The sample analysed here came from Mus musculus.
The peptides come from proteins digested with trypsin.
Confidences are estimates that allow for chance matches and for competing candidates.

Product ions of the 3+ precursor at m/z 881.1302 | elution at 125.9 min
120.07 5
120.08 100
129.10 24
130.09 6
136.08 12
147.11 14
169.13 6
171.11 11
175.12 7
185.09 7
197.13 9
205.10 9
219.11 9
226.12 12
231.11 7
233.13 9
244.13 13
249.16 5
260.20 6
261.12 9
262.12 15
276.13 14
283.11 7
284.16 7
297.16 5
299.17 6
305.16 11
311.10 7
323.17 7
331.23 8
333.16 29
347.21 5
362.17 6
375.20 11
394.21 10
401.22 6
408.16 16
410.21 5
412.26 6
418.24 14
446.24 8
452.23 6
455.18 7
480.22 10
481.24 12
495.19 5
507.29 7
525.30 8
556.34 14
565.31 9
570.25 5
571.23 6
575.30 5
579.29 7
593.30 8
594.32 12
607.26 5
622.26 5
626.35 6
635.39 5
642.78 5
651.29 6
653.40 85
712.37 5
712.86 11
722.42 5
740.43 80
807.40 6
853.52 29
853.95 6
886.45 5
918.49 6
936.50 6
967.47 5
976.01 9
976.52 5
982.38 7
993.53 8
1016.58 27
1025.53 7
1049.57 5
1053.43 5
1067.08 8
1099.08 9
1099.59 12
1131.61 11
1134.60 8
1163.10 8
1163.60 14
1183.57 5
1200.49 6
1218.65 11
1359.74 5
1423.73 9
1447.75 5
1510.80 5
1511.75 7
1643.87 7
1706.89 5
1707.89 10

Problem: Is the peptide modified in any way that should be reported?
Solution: Yes, the peptide bears oxidation on M15.

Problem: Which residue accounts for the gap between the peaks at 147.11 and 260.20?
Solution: The step is 113.09; leucine or isoleucine (L/I) has residue mass 113.08 and matches it.

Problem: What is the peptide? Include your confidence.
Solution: IGFGAFVDKPVSPYM(+15.99)YISPPQAIK (0.99)

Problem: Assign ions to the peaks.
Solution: 120.08 -> imm(F), 129.10 -> y1-H2O, 130.09 -> y1-NH3, 136.08 -> imm(Y), 147.11 -> y1, 169.13 -> internal-PV-CO, 171.11 -> b2, 185.09 -> internal-SP, 197.13 -> internal-PV, 205.10 -> internal-GF, 219.11 -> internal-AF, 226.12 -> internal-PQ, 233.13 -> internal-PY-CO, 244.13 -> internal-DK, 260.20 -> y2, 261.12 -> internal-PY, 262.12 -> internal-GFG, 276.13 -> internal-FGA, 283.11 -> internal-YM(+15.99)-CO, 284.16 -> internal-PVS, 297.16 -> internal-PQA, 311.10 -> internal-YM(+15.99), 323.17 -> internal-PPQ, 331.23 -> y3, 333.16 -> internal-GFGA, 347.21 -> a4, 362.17 -> internal-FVD, 375.20 -> b4, 394.21 -> internal-PPQA, 408.16 -> internal-PYM(+15.99), 410.21 -> internal-SPPQ, 412.26 -> internal-KPVS, 418.24 -> a5, 446.24 -> b5, 495.19 -> internal-SPYM(+15.99), 507.29 -> internal-PPQAI, 556.34 -> y5, 565.31 -> a6, 571.23 -> internal-PYM(+15.99)Y, 575.30 -> b6-H2O, 593.30 -> b6, 653.40 -> y6, 712.37 -> y12^2, 722.42 -> y7-H2O, 740.43 -> y7, 807.40 -> b8, 853.52 -> y8, 853.95 -> y15^2, 1016.58 -> y9, 1131.61 -> b11, 1163.60 -> y10, 1218.65 -> b12, 1423.73 -> y12, 1706.89 -> y15, 1707.89 -> y15 iso1